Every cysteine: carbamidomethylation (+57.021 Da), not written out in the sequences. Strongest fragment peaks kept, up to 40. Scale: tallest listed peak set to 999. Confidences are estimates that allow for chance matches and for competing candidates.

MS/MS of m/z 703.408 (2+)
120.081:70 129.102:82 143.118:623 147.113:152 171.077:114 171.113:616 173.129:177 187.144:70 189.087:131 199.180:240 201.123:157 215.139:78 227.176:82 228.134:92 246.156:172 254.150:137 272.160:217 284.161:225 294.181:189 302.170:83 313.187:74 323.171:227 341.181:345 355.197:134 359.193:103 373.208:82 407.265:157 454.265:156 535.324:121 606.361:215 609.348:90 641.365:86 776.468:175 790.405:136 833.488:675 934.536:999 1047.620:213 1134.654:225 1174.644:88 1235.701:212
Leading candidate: AVTSLTGGIAQLFK
Conf.: 99%
Runners-up: none in contention
Modified residues: none
Chemical formula: C64H108N16O19
Explained intensity: 85%
Backbone bonds with an ion: 11 of 13
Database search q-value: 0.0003
Ions assigned: 147.113 y1, 294.181 y2, 407.265 y3, 535.324 y4, 606.361 y5, 776.468 y7, 833.488 y8, 934.536 y9, 1047.620 y10, 1134.654 y11, 1235.701 y12, 171.113 b2, 272.160 b3, 359.193 b4, 129.102 y1-H2O, 609.348 y12-H2O^2, 254.150 b3-H2O, 341.181 b4-H2O, 454.265 b5-H2O, 143.118 a2, 171.077 internal TS-H2O, 173.129 internal VT-CO, 187.144 internal LT-CO, 189.087 internal TS, 201.123 internal VT, 215.139 internal LT, 228.134 internal GGI, 284.161 internal TSL-H2O, 302.170 internal TSL, 313.187 internal IAQ, 120.081 imm(F)

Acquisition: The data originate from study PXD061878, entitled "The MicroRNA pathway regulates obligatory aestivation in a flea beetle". Sampled organism(s): Psylliodes chrysocephalus. Sample conditions: material: whole body, adult females (pool of 4). The sample was digested using trypsin. MS2 spectra: HCD, acquired on Q Exactive.